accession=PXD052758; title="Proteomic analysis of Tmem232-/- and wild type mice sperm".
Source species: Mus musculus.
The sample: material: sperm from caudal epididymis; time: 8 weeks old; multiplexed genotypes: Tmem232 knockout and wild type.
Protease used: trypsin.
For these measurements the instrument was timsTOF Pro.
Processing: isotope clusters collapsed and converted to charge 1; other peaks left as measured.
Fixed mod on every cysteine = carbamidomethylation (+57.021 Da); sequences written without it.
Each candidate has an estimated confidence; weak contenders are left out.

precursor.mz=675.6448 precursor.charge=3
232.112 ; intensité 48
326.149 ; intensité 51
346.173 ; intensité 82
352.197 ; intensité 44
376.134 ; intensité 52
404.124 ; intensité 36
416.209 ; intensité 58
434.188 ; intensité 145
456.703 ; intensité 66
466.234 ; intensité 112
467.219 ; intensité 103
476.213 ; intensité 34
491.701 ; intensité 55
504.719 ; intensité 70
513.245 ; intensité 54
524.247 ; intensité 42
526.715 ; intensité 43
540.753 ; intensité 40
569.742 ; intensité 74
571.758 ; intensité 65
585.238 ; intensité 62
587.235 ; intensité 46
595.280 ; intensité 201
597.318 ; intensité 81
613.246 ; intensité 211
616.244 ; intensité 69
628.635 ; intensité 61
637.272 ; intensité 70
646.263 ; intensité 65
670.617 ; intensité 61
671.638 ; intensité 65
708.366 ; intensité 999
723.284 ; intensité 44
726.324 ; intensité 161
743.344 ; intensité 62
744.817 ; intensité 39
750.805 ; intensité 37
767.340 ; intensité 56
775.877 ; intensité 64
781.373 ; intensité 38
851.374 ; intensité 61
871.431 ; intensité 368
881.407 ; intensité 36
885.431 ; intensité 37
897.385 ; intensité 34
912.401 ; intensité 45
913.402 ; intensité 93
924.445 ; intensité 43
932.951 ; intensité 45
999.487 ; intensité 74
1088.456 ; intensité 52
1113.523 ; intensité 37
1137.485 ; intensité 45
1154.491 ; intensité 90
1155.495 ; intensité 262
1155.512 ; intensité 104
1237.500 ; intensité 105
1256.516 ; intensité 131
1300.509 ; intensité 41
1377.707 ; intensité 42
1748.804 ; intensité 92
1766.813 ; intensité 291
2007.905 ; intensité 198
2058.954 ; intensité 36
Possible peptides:
1. CVDTHIWNQYLEYQR - 99%
PTMs: only the fixed ones | Monoisotopic mass: 2023.9210 Da | Mass error: -4.2 ppm | Matched intensity: 46% | Backbone bonds with an ion: 9 of 14 | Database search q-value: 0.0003 | Protein: Damage-control phosphatase ARMT1 (Armt1, A6H630) | Location: 82-96
Interpreted peaks: a2 at 232.112; y5-NH3^2 at 346.173; internal THI at 352.197; b7^2 at 456.703; y3 at 466.234; b8-H2O^2 at 504.719; y4 at 595.280; b5 at 613.246; y5 at 708.366; b6 at 726.324; y6 at 871.431; b7 at 912.401; y14-NH3^2 at 924.445; y14^2 at 932.951; y7 at 999.487; y8 at 1113.523; b9-NH3 at 1137.485; b9 at 1154.491; y13-NH3 at 1748.804